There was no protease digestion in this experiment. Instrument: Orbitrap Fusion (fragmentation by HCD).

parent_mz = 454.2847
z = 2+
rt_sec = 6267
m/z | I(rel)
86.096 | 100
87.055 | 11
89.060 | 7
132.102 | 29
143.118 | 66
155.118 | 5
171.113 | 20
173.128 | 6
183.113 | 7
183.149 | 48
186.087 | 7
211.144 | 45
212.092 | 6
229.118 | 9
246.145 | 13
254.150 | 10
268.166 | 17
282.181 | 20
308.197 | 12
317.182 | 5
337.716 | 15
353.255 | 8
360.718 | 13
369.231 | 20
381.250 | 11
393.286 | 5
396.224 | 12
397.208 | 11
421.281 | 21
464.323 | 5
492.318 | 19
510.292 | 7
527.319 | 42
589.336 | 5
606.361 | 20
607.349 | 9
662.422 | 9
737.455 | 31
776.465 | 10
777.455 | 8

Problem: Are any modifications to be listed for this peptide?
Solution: No reportable modification.

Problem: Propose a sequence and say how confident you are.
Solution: GLPLPLANI, probability 99%

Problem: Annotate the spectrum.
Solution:
86.10: imm(L/I)
143.12: a2
183.15: internal-LP-CO
211.14: internal-LP
527.32: y5
737.46: y7
132.10: y1
421.28: internal-LPLP
606.36: internal-PLPLAN
171.11: b2
282.18: internal-PLA
492.32: internal-PLPLA
268.17: b3
246.15: y2
308.20: internal-PLP
396.22: internal-PLAN
87.06: imm(N)
381.25: b4
776.47: b8
229.12: y2-NH3
662.42: b7
353.26: a4
510.29: y5-NH3
186.09: internal-AN
317.18: y3

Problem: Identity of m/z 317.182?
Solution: m/z 317.182, ion y3, the last 3 residues (ANI), charge 1+.

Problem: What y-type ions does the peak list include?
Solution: y1, y2, y3, y5 and y7.

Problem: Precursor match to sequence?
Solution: The calculated m/z is 454.2842, so the error is +1.1 ppm.

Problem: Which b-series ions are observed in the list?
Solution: b2, b3, b4, b7 and b8.